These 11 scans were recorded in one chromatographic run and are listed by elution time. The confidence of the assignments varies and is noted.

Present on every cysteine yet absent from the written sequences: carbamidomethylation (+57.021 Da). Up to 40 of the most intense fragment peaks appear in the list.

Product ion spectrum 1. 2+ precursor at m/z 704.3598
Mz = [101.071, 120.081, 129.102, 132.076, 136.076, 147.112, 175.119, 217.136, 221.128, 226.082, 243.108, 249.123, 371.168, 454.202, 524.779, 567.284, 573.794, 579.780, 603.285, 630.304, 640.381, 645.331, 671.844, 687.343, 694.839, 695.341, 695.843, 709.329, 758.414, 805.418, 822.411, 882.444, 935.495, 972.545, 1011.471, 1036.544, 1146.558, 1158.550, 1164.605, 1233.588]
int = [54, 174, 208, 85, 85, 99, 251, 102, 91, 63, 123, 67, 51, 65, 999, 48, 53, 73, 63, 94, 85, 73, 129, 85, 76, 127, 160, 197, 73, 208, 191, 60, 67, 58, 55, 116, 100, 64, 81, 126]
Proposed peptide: NQQTILGTM(+15.99)QTR as its M+1 isotope
Match probability: 0.90
Modifications: oxidation on M9
Backbone bonds with an ion: 6 of 11
Precursor neutral mass: 1406.705 Da (M+1 peak)
Order not shown by the fragments: N1-Q2, G7-T11
Identified fragments: 175.119 (y1); 709.329 (y6); 822.411 (y7); 935.495 (y8); 1036.544 (y9); 1164.605 (y10); 243.108 (b2); 371.168 (b3); 645.331 (y6-CH4SO); 758.414 (y7-CH4SO); 972.545 (y9-CH4SO); 573.794 (y10-H2O++); 226.082 (b2-NH3); 454.202 (b4-H2O); 567.284 (b5-H2O); 695.341 (prec-NH3++); 101.071 (imm. Q); 695.843 (prec-NH3++ M+1)

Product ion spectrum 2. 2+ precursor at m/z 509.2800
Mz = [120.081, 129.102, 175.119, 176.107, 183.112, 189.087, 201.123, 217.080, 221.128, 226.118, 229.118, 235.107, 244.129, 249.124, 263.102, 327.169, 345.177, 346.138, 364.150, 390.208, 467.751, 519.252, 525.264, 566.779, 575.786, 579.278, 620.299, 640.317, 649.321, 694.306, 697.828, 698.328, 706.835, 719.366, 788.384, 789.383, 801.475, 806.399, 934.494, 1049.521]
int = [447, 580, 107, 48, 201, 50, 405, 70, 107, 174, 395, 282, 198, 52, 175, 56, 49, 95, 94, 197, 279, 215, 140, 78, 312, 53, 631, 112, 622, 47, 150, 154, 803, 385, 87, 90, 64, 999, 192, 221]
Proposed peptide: TDSVQILNK
Match probability: 0.60
Runners-up: none of these (0.40)
Precursor neutral mass: 1016.545 Da
Identified fragments: 801.475 (y7); 217.080 (b2); 129.102 (y1-H2O); 244.129 (y2-NH3); 189.087 (a2)
Probable second peptide in the scan: IDFTDKSVTENTR (3+), giving 175.119 (y1); 229.118 (b2); 390.208 (y3); 519.252 (y4); 620.299 (y5); 719.366 (y6); 806.399 (y7); 934.494 (y8); 1049.521 (y9)

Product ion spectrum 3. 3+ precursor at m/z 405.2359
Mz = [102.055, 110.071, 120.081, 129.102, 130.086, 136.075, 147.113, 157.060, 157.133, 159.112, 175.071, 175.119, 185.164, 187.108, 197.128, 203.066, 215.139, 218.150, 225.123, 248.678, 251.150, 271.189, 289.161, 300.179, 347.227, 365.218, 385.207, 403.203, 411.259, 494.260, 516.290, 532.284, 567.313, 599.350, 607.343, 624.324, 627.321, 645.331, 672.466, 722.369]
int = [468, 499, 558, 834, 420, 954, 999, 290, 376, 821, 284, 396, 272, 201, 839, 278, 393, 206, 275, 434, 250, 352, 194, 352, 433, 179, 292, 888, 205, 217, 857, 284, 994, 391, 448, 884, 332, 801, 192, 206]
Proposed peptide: IKDLVELNNR
Match probability: 0.99
Modifications: none
Backbone bonds with an ion: 5 of 9
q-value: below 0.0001
Precursor neutral mass: 1212.686 Da
Order not shown by the fragments: I1-V5
Identified fragments: 175.119 (y1); 289.161 (y2); 403.203 (y3); 516.290 (y4); 645.331 (y5); 627.321 (y5-H2O); 102.055 (imm. E)

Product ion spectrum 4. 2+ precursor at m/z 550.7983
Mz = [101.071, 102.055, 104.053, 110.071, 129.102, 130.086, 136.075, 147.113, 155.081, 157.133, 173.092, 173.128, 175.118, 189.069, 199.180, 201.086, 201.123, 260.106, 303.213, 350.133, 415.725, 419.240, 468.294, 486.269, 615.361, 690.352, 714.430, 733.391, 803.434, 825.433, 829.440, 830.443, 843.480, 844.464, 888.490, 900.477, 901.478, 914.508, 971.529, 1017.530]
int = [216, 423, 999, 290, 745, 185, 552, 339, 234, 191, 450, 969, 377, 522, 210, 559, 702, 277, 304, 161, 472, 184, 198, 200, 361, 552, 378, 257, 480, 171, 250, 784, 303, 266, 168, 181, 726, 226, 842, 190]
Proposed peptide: TVAPTLDEVR
Match probability: 0.90
Modifications: none
Backbone bonds with an ion: 3 of 9
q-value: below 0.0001
Precursor neutral mass: 1099.582 Da
Order not shown by the fragments: T1-V2, P4-V9
Identified fragments: 175.118 (y1); 829.440 (y7); 900.477 (y8); 201.123 (b2); 173.128 (a2); 102.055 (imm. E)
Probable second peptide in the scan: MGAEVFHALK (2+), giving 147.113 (y1); 189.069 (b2); 260.106 (b3); 468.294 (y4); 615.361 (y5); 714.430 (y6); 914.508 (y8); 971.529 (y9)

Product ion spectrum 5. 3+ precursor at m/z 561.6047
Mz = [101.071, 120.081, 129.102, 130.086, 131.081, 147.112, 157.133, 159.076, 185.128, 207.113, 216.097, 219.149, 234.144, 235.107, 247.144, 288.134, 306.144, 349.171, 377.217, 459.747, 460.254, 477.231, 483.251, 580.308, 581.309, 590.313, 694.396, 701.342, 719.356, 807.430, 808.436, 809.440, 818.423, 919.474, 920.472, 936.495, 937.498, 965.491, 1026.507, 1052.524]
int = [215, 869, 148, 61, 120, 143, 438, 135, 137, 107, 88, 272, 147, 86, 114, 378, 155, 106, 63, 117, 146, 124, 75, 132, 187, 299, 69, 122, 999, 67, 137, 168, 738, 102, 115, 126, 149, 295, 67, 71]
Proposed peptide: NETQALSCDEKLFK
Match probability: 0.60
Runners-up: none of these (0.40)
Precursor neutral mass: 1681.792 Da
Identified fragments: 147.112 (y1); 1026.507 (y8); 129.102 (y1-H2O); 130.086 (y1-NH3); 216.097 (a2); 101.071 (imm. Q); 120.081 (imm. F)
Probable second peptide in the scan: ASFVELQDSK (2+), giving 159.076 (b2); 234.144 (y2); 306.144 (b3); 349.171 (y3); 477.231 (y4); 590.313 (y5); 719.356 (y6); 818.423 (y7); 965.491 (y8); 1052.524 (y9)

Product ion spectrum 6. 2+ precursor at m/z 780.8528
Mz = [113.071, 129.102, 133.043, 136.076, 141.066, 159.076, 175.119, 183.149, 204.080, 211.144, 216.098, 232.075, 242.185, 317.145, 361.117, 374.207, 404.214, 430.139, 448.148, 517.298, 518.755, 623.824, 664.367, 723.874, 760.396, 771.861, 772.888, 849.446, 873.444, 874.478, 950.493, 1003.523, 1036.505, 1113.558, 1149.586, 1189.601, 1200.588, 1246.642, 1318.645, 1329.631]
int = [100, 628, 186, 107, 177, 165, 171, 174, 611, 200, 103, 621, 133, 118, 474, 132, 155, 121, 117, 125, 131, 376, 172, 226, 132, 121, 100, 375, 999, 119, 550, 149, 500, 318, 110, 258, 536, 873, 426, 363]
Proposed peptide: CAESYTGQFLQEK
Match probability: 0.99
Modifications: only the fixed ones
Backbone bonds with an ion: 8 of 12
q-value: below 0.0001
Precursor neutral mass: 1559.691 Da
Order not shown by the fragments: C1-A2, G7-Q8, Q11-K13
Identified fragments: 404.214 (y3); 517.298 (y4); 664.367 (y5); 849.446 (y7); 950.493 (y8); 1113.558 (y9); 1200.588 (y10); 1329.631 (y11); 232.075 (b2); 361.117 (b3); 448.148 (b4); 129.102 (y1-H2O); 430.139 (b4-H2O); 133.043 (a1); 204.080 (a2); 141.066 (internal TG-H2O); 159.076 (internal TG); 136.076 (imm. Y)

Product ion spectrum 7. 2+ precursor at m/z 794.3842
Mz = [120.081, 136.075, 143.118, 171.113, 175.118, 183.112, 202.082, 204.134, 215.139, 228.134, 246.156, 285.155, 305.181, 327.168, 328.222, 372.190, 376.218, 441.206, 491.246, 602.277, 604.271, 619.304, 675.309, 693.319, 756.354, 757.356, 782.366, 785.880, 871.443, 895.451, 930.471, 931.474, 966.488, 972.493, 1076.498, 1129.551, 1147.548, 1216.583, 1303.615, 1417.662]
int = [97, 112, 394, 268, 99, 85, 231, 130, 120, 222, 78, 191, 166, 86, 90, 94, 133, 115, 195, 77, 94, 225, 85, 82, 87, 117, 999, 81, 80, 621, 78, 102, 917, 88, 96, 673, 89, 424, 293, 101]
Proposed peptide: GLNSSYAIYQDATGK
Match probability: 0.99
Modifications: none
Backbone bonds with an ion: 12 of 14
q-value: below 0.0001
Precursor neutral mass: 1586.754 Da
Order not shown by the fragments: G1-L2, G14-K15
Identified fragments: 204.134 (y2); 305.181 (y3); 376.218 (y4); 491.246 (y5); 619.304 (y6); 782.366 (y7); 895.451 (y8); 966.488 (y9); 1129.551 (y10); 1216.583 (y11); 1303.615 (y12); 1417.662 (y13); 171.113 (b2); 285.155 (b3); 372.190 (b4); 693.319 (b7); 602.277 (y6-NH3); 757.356 (y14-NH3++); 441.206 (b5-H2O); 604.271 (b6-H2O); 675.309 (b7-H2O); 143.118 (a2); 202.082 (internal NS); 228.134 (internal LN); 136.075 (imm. Y)

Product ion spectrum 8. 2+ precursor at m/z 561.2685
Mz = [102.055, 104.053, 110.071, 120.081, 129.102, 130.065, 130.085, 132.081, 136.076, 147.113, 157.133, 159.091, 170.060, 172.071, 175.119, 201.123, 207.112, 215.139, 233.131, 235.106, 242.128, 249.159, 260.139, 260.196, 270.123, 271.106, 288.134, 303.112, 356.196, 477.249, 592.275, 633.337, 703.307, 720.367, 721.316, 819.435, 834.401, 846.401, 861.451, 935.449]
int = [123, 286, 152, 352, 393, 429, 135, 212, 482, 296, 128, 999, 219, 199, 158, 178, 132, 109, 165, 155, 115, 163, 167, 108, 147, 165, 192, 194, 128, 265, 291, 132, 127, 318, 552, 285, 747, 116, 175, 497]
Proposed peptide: WTIEDGCLK
Match probability: 0.75
Runners-up: WTIEDGCIK (0.25)
Precursor neutral mass: 1120.522 Da
Identified fragments, taking the likeliest candidate: 147.113 (y1); 260.196 (y2); 477.249 (y4); 592.275 (y5); 721.316 (y6); 834.401 (y7); 935.449 (y8); 288.134 (b2); 129.102 (y1-H2O); 130.085 (y1-NH3); 703.307 (y6-H2O); 270.123 (b2-H2O); 260.139 (a2); 215.139 (internal TI); 102.055 (imm. E); 159.091 (imm. W)

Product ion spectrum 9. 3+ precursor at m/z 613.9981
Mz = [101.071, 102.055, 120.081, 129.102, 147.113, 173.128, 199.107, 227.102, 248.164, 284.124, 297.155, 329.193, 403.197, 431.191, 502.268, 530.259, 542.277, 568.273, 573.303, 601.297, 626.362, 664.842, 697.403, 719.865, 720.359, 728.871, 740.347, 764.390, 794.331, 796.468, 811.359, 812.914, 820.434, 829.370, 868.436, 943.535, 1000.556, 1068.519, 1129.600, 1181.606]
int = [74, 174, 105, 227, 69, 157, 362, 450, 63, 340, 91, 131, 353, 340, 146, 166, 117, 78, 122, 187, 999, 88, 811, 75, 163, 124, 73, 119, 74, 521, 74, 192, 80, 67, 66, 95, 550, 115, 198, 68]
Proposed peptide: TVDVVDEAGEPAKVVVGR
Match probability: 0.60
Runners-up: none of these (0.40)
Precursor neutral mass: 1838.972 Da
Identified fragments: 820.434 (y16++); 740.347 (b7-H2O); 173.128 (a2); 102.055 (imm. E)
Probable second peptide in the scan: EAKEQENPAQFLAEKEAEYTK (4+), giving 147.113 (y1); 829.370 (b7); 868.436 (y7); 1068.519 (y9); 1181.606 (y10)

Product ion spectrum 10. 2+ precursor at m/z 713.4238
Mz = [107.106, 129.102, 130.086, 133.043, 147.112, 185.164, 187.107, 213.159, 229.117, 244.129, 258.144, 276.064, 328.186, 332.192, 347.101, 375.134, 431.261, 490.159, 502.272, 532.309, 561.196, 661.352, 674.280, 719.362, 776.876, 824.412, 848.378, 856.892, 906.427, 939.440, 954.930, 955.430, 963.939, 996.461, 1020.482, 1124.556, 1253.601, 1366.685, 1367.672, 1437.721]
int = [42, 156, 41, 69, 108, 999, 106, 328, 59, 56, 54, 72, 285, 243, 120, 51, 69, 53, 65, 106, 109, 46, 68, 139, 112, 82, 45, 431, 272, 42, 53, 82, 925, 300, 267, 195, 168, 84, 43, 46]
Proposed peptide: RADLIPNLVSTVK
Match probability: 0.60
Runners-up: none of these (0.40)
Precursor neutral mass: 1424.833 Da
Identified fragments: 147.112 (y1); 129.102 (y1-H2O); 130.086 (y1-NH3)
Probable second peptide in the scan: VLDVCDALEKGDYETVGQK (3+), giving 213.159 (b2); 328.186 (b3); 332.192 (y3); 431.261 (y4); 532.309 (y5); 661.352 (y6); 824.412 (y7); 939.440 (y8); 996.461 (y9); 1124.556 (y10); 1253.601 (y11); 1366.685 (y12); 1437.721 (y13)

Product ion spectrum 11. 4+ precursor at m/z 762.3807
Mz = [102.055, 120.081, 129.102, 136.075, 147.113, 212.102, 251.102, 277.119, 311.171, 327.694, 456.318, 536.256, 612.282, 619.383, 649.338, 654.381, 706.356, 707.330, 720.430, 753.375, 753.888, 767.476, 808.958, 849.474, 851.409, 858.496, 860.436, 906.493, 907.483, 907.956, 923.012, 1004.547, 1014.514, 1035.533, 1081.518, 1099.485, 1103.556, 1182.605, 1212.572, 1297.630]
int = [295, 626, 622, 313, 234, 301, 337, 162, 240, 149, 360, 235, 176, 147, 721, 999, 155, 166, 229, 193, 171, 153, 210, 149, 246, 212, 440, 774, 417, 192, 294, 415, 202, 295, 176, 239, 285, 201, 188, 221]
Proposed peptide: NNHGLLPNPNNNTSKFEMQELPPEIAK
Match probability: 0.60
Runners-up: none of these (0.40)
Precursor neutral mass: 3045.494 Da
Identified fragments: 147.113 (y1); 654.381 (y6); 327.694 (y6++); 536.256 (b5); 649.338 (b6); 860.436 (b8); 129.102 (y1-H2O); 102.055 (imm. E); 120.081 (imm. F)
Probable second peptide in the scan: STVNTKETIEFEGETYPLVK (3+), giving 456.318 (y4); 619.383 (y5); 720.430 (y6); 849.474 (y7); 906.493 (y8); 1035.533 (y9); 1103.556 (b10); 1182.605 (y10)

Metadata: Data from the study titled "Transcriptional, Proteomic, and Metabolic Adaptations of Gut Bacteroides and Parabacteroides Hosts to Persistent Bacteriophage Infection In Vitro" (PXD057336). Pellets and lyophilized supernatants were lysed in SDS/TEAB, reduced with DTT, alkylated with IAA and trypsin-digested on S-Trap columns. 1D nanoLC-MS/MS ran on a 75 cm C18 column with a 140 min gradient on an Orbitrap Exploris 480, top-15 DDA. The enzyme used for digestion was trypsin. The peptide ions were fragmented by HCD; the mass spectrometer was Orbitrap Exploris 480.